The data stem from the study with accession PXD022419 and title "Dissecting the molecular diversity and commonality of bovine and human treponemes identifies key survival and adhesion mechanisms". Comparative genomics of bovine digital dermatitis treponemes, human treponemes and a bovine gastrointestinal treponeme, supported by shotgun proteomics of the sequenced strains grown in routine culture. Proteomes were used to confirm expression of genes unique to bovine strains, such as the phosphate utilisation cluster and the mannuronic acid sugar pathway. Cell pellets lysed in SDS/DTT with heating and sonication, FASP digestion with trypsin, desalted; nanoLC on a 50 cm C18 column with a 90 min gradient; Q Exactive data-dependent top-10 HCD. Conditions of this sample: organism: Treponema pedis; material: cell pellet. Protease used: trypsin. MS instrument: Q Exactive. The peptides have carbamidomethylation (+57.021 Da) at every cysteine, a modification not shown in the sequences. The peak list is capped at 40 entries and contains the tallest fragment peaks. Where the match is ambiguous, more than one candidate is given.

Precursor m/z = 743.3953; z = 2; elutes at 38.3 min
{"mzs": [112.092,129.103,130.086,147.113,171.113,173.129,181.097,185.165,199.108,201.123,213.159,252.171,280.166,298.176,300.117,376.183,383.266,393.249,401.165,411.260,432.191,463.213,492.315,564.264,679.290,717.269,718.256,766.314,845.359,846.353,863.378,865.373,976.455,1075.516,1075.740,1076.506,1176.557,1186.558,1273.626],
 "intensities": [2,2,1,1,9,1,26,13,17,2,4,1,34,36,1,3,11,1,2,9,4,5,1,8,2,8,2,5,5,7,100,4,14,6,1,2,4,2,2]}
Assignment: IVPTVIPSDTSNDK
Confidence in the match: 99%
Mods: none
Calculated mass: 1484.7722 Da
Explained intensity: 94%
Source protein: Hemin-binding protein B (hbpB, S5ZS42)
Protein positions: 363-376
Measured neutral mass: 1484.776 Da
Residues whose order the peaks leave open: I1-V2, N12-D13
Annotated peaks:
  129.103 y1-H2O
  130.086 y1-NH3
  147.113 y1
  171.113 int. PT-CO
  173.129 int. TV-CO
  181.097 int. PT-H2O
  185.165 a2
  199.108 int. PT
  201.123 int. TV
  213.159 b2
  280.166 int. VPT-H2O
  298.176 int. VPT
  300.117 int. PSD
  376.183 y3
  383.266 a4
  393.249 b4-H2O
  401.165 int. PSDT
  411.260 b4
  432.191 y8 2+
  463.213 y4
  492.315 b5-H2O
  564.264 y5
  679.290 y6
  766.314 y7
  845.359 y8-H2O
  846.353 y8-NH3
  863.378 y8
  976.455 y9
  1075.516 y10
  1176.557 y11
  1273.626 y12